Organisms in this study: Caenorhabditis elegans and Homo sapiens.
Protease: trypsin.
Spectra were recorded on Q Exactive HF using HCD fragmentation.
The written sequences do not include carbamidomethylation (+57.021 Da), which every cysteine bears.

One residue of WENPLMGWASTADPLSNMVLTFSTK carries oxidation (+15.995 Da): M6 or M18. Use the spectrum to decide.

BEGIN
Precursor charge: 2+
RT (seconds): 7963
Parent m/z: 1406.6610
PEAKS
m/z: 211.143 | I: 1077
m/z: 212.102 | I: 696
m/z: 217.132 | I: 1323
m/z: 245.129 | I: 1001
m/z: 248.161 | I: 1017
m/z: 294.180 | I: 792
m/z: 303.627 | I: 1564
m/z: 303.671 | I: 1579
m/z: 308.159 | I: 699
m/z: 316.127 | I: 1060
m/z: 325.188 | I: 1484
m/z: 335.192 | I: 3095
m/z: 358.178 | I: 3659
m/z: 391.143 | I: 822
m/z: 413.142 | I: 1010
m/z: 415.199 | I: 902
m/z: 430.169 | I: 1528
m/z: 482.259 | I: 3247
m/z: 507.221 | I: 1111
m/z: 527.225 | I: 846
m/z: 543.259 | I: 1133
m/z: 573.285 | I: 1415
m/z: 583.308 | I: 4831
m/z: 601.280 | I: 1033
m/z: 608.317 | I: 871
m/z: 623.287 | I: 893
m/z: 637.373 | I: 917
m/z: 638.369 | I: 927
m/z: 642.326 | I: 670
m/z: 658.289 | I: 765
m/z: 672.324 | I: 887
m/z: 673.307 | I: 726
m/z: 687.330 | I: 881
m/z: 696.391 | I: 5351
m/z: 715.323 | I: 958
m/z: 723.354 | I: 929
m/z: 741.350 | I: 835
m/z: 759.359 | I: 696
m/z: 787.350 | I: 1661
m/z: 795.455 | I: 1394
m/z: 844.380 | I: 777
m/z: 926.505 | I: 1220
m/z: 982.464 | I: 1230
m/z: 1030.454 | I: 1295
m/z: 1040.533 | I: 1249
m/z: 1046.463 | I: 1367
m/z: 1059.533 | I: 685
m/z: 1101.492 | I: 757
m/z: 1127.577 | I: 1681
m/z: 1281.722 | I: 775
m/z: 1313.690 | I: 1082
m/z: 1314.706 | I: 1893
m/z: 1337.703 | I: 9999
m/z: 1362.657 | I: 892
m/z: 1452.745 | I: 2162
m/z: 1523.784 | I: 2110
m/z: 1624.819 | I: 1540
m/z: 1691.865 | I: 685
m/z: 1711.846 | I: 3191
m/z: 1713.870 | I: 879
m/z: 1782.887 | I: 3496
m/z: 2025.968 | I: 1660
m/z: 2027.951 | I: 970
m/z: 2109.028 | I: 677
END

There is a fit between y12 at 1337.703, y16 at 1711.846 and y17 at 1782.887 and M6, and none between y12 at 1337.703, y16 at 1711.846 and y17 at 1782.887 and M18. The modification is located at M6, i.e. WENPLM[+15.9949]GWASTADPLSNMVLTFSTK.

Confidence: 99%
Peak identities:
  248.16 y2
  335.19 y3
  482.26 y4
  583.31 y5
  696.39 y6
  795.46 y7
  926.51 y8
  1040.53 y9
  1127.58 y10
  1337.70 y12
  1452.75 y13
  1523.78 y14
  1624.82 y15
  1711.85 y16
  1782.89 y17
  2025.97 y19
  316.13 b2
  430.17 b3
  527.23 b4
  787.35 b6
  844.38 b7
  1030.45 b8
  1101.49 b9
  2109.03 y20-CH4SO
  413.14 b3-NH3
  623.29 b5-NH3
  211.14 int(PL)
  212.10 int(NP)
  325.19 int(NPL)
  358.18 int(PLM[+15.9949])
  391.14 int(M[+15.9949]GW)
  415.20 int(PLM[+15.9949]G)
  543.26 int(PLSNM)
  601.28 int(PLM[+15.9949]GW)
  642.33 int(PLSNMV)